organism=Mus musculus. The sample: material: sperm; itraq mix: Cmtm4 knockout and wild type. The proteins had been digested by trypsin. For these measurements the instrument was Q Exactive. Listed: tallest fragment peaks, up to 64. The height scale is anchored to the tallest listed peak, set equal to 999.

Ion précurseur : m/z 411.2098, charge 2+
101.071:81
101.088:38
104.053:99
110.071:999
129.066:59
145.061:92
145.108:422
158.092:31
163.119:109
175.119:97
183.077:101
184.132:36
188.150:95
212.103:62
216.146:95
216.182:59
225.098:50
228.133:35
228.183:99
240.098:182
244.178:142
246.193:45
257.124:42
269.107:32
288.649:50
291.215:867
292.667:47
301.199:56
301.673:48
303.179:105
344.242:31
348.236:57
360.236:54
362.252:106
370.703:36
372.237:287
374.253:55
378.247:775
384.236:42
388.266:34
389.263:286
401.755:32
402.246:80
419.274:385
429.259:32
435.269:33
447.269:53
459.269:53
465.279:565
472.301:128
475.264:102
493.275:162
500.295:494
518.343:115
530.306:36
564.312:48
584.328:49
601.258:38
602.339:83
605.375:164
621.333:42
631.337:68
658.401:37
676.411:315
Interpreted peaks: 291.22 (y1); 378.25 (y2); 493.28 (y3); 564.31 (y4); 621.33 (y5); 360.24 (y2-18); 475.26 (y3-18); 183.08 (b2-18); 240.10 (b3-18); 145.11 (intact tag)
Proposed peptides: {"(ac)-ASGADSK(itraq4)": "confident"}
Molecular formula: C30[13C]3H56N9[15N]O14; Share of listed intensity explained: 30%; Bond coverage: 5 of 6; Protein match: Transitional endoplasmic reticulum ATPase (Vcp, Q01853); Species: Mus musculus